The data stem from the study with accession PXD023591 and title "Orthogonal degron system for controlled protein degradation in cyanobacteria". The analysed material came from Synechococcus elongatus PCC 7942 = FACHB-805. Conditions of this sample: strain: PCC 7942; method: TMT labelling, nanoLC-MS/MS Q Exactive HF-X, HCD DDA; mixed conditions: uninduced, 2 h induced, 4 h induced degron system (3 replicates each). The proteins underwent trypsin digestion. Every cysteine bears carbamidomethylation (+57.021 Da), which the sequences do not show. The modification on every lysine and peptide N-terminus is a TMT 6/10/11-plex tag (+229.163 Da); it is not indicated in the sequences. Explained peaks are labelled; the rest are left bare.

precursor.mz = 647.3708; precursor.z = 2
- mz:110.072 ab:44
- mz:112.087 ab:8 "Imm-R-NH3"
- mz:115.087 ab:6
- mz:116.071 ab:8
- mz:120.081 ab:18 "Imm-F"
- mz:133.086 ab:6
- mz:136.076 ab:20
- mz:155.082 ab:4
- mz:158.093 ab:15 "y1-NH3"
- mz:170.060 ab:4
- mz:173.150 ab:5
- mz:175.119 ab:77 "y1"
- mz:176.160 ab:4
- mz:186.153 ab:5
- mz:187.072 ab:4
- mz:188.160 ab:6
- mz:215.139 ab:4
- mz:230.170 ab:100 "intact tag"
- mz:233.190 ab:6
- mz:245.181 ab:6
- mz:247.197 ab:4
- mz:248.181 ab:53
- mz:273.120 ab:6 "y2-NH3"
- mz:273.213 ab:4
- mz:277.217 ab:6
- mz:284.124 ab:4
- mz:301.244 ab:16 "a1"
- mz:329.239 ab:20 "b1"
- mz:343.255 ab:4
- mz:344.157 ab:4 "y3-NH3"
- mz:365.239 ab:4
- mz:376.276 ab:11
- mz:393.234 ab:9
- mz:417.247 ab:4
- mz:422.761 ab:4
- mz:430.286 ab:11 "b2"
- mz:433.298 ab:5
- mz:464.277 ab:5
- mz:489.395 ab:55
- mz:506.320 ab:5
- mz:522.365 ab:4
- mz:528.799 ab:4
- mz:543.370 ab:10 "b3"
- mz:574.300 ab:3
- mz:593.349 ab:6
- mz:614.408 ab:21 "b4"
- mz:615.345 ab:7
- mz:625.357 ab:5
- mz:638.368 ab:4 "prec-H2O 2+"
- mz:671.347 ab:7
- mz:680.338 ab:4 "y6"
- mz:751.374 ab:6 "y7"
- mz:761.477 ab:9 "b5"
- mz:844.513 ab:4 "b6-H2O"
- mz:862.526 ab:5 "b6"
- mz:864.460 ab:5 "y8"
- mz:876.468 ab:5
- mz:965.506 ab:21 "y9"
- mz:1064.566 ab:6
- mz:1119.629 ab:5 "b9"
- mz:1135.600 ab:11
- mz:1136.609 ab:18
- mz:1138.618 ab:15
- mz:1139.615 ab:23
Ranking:
#1 VTLAFTAADR, very strong
Monoisotopic mass: 1292.7291 Da | Mass error: -1.6 ppm | Explained intensity: 47% | Backbone bonds with an ion: 7 of 9